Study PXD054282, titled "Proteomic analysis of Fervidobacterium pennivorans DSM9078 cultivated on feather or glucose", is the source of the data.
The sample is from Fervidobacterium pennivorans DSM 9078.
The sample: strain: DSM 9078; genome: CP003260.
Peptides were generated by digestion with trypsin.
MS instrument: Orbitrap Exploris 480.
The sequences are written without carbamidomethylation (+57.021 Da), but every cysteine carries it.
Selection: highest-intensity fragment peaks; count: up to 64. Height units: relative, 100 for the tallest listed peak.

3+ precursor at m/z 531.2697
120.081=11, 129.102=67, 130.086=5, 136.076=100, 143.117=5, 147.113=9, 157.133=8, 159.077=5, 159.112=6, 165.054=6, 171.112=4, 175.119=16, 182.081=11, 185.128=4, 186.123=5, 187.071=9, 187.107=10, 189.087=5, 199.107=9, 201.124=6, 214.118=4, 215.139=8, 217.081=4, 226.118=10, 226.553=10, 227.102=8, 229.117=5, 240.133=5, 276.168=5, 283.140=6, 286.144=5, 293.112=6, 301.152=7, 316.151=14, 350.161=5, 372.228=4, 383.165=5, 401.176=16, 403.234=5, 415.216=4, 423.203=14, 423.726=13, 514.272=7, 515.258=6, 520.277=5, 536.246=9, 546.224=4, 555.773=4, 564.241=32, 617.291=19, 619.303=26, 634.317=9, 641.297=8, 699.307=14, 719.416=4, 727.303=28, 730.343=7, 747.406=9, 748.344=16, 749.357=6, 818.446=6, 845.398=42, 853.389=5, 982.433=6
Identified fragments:
175.119: y(1)+ +R
403.234: y(3)+ +VE
619.303: y(5)+ +SE
748.344: y(6)+ +E
845.398: y(7)+ +P
423.203: y(7)++
520.277: b(4)+
634.317: b(5)+ +N
747.406: b(6)+ +I
301.152: y(5)-H2O++
730.343: y(6)-H2O+
617.291: b(5)-NH3+
316.151: int(SEV)
136.076: imm. Y
ID: KVEYNIPESEVER
Confidence in the match: secure
PTMs: none; Chemical formula: C69H110N18O25; Monoisotopic mass: 1590.7890 Da; Matched intensity: 39%; Bonds covered: 7 of 12; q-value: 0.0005; Protein match: Iron only hydrogenase large subunit (Ferpe_0857, H9UBS8); Protein positions: 361-373; Precursor neutral mass: 1590.787 Da